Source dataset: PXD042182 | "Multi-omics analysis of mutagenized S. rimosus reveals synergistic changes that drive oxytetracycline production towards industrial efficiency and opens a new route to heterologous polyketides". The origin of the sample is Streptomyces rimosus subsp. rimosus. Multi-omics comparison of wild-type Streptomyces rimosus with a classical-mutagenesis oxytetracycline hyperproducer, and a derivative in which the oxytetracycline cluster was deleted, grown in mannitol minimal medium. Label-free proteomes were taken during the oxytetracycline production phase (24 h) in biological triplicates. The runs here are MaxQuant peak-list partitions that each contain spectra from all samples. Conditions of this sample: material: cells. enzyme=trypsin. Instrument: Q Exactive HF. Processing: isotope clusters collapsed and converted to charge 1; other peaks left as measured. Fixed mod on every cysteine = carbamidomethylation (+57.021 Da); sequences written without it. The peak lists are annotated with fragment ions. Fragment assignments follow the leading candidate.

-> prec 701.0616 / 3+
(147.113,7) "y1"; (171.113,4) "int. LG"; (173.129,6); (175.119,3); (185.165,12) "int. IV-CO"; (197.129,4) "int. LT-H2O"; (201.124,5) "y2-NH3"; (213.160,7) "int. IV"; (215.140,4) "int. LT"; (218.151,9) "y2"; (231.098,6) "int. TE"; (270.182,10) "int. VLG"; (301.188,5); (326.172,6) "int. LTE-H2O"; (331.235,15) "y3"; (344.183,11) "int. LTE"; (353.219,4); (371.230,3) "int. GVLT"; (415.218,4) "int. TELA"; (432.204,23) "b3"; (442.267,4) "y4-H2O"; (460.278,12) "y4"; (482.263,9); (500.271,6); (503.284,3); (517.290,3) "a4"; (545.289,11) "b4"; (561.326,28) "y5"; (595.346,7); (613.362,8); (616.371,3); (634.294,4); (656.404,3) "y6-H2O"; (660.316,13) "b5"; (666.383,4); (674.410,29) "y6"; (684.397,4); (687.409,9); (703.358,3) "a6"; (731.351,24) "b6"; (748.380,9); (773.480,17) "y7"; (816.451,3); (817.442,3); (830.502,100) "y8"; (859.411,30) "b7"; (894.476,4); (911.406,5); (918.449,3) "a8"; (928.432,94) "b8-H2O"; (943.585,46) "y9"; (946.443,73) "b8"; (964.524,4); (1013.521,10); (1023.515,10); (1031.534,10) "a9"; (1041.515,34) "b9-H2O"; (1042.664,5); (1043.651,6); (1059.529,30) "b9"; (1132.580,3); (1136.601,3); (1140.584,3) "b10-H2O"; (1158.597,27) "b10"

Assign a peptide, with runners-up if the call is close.
FFHIDAQSIVLGVLTELAK
Certainty: 0.99

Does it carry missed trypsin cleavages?
Count: 0.